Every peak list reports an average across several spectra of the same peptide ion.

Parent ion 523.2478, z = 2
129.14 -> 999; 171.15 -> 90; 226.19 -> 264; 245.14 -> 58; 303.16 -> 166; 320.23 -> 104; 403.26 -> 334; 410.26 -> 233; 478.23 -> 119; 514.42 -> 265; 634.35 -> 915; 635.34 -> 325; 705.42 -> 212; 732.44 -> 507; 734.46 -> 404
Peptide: QWPC(+57.02)AAGQK
Conf.: probable
Elemental formula: C45H68N14O13S | Monoisotopic mass: 1044.4811 Da | Bonds covered: 2 of 8
Fragment ions:
129.14 -> 999 y1-18; 171.15 -> 90 none; 226.19 -> 264 none; 245.14 -> 58 none; 303.16 -> 166 none; 320.23 -> 104 none; 403.26 -> 334 y4; 410.26 -> 233 none; 478.23 -> 119 none; 514.42 -> 265 precursor-18^2+; 634.35 -> 915 y6; 635.34 -> 325 y6 iso1; 705.42 -> 212 none; 732.44 -> 507 none; 734.46 -> 404 none

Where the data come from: Origin (species): Zea mays. Fragmentation used: HCD. Expect fragment mass errors of up to 0.5 m/z.